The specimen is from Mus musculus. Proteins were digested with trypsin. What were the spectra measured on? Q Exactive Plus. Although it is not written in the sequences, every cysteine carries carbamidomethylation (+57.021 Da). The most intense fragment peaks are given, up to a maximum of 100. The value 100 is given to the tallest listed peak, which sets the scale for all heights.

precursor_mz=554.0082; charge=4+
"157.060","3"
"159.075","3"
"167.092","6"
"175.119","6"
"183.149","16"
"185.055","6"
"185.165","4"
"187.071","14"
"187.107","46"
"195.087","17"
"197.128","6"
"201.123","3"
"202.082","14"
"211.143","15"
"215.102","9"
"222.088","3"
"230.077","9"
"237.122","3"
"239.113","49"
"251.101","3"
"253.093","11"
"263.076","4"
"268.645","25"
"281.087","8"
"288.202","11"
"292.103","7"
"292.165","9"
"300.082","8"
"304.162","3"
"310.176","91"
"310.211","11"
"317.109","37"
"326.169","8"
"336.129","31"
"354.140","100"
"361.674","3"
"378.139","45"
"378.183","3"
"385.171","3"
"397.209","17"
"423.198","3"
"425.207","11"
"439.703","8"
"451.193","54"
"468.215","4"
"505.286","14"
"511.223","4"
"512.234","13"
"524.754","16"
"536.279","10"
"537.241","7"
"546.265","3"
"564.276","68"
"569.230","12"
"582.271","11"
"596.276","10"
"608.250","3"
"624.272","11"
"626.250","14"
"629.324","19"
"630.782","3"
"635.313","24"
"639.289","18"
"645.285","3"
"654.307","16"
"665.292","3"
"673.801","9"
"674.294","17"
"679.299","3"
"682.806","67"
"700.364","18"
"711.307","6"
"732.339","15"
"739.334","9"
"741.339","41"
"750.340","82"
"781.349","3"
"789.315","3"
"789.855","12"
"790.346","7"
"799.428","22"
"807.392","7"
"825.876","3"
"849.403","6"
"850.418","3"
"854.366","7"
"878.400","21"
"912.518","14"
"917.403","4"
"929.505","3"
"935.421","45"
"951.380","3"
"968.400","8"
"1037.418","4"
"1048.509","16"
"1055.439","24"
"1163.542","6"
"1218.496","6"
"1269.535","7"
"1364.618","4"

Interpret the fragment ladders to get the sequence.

Precursor: m/z 554.0082; charge: 4+; neutral mass: 2212.004 Da.

y series (read from the C-terminus; start 19.018, water plus a proton):
y2 310.176: +291.158 = a gap that could be K + Y
y3 425.207: +115.031 = D
y5 654.307: +229.100 = a gap that could be Q + T
y6 741.339: +87.032 = S
y7 878.400: +137.061 = H
y8 935.421: +57.021 = G
y9 1048.509: +113.088 = L/I
y10 1163.542: +115.033 = D
y12 1364.618: +201.076 = a gap that could be N + S
Delta mass, final y ion to intact peptide (MH+): 848.39 = residues not identified by this step

b series, reading in from the N-terminus, initial value a proton (1.007):
b2 239.113: +238.106 = a gap that could be H + T
b3 354.140: +115.027 = D
b4 451.193: +97.053 = P
b5 564.276: +113.083 = L/I
b6 635.313: +71.037 = A
b7 750.340: +115.027 = D
b8 849.403: +99.063 = V

What the steps support is (238.106 Da)DPLADV(201.076 Da)DLGHS(229.100 Da)D(291.158 Da); they leave the rest open. Leu and Ile weigh the same, so both are written L.

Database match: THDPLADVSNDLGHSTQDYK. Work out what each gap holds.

238.106 Da is TH, whose residues add up to 238.107.
201.076 Da is SN, whose residues add up to 201.075.
229.100 Da is TQ, whose residues add up to 229.106.
291.158 Da is YK, whose residues add up to 291.158.
Peptide mass: 2212.003 Da (calculated).

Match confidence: very strong, 99%
Assigned peaks: 159.075 = int. AD-CO; 167.092 = int. GH-CO; 183.149 = int. PL-CO; 187.071 = int. AD; 187.107 = int. VS; 195.087 = int. GH; 202.082 = int. SN; 211.143 = int. PL; 215.102 = int. DV; 230.077 = int. ND; 239.113 = b2+; 253.093 = int. HD; 292.165 = y2-H2O+; 310.176 = y2+; 317.109 = int. SND; 326.169 = int. DPL; 336.129 = b3-H2O+; 354.140 = b3+; 397.209 = int. DPLA; 423.198 = a4+; 425.207 = y3+; 439.703 = y7++; 451.193 = b4+; 468.215 = y8++; 524.754 = y9++; 536.279 = a5+; 546.265 = b5-H2O+; 564.276 = b5+; 582.271 = y10++; 630.782 = y11-NH3++; 635.313 = b6+; 639.289 = y11++; 654.307 = y5+; 673.801 = y12-H2O++; 674.294 = y12-NH3++; 682.806 = y12++; 732.339 = y13++; 741.339 = y6+; 750.340 = b7+; 781.349 = y14-NH3++; 789.855 = y14++; 849.403 = b8+; 878.400 = y7+; 917.403 = y8-H2O+; 935.421 = y8+; 1048.509 = y9+; 1163.542 = y10+; 1364.618 = y12+
Looks chimeric with: VPLVAPEDLR/2 at m/z 554.82, with 175.119 = y1+; 197.128 = b2+; 288.202 = y2+; 310.211 = b3+; 629.324 = y5+; 700.364 = y6+; 799.428 = y7+; 912.518 = y8+